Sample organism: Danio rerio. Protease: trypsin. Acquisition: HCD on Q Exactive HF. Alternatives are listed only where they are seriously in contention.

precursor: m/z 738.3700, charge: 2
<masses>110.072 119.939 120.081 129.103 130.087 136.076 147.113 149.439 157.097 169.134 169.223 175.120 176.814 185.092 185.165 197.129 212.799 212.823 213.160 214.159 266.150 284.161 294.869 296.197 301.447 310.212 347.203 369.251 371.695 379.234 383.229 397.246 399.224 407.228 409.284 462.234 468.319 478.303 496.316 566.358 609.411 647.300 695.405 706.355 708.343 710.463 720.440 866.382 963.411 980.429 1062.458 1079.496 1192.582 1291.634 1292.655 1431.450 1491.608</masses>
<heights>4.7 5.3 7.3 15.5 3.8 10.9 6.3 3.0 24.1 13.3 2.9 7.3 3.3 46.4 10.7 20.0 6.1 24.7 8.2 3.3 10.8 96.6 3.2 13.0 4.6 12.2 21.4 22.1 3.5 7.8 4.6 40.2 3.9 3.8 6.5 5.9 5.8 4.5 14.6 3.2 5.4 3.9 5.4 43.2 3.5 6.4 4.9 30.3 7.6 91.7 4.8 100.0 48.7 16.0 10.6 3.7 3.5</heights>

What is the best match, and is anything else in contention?
SPVIVNC[Carbamidomethyl]PFDATR [0.99]

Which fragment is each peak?
  120.081 immonium F
  157.097 a2
  169.134 int PV-28
  175.120 y1
  185.092 b2
  185.165 int VI-28
  197.129 int PV
  213.160 int VI
  266.150 b3-18
  284.161 b3
  310.212 int PVI
  347.203 y3
  369.251 a4
  379.234 b4-18
  397.246 b4
  409.284 int PVIV
  462.234 y4
  468.319 a5
  478.303 b5-18
  496.316 b5
  706.355 y6
  866.382 y7
  980.429 y8
  1079.496 y9
  1192.582 y10